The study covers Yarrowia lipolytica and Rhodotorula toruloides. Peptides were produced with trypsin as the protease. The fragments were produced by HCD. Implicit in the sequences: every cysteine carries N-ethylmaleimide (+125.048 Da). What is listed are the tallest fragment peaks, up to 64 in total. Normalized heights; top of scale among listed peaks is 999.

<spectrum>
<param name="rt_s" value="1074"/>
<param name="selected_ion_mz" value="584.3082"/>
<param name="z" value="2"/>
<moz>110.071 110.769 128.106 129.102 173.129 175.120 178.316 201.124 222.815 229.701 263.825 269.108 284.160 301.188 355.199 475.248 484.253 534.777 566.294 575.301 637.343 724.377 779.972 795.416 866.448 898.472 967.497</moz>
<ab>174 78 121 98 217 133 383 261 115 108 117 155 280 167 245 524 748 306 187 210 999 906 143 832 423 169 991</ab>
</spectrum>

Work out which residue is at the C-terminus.
Arginine, i.e. R.

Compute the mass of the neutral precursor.
That works out to 1166.602 Da: (m/z − 1.00728) × 2.

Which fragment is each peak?
175.120	y1
637.343	y5
724.377	y6
795.416	y7
866.448	y8
967.497	y9
484.253	y9^2
534.777	y10^2
201.124	b2
475.248	y9-H2O^2
284.160	b3-H2O
355.199	b4-H2O
173.129	a2
575.301	precursor-H2O^2
110.071	H immonium

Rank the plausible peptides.
VTTAASPHVER
Confidence: very strong

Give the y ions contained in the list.
y1, y5, y6, y7, y8, y9 and y10.

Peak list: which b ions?
b2.

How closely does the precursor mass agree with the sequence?
Theoretical m/z = 584.3095, thus error = -2.2 ppm.

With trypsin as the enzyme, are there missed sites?
It has none.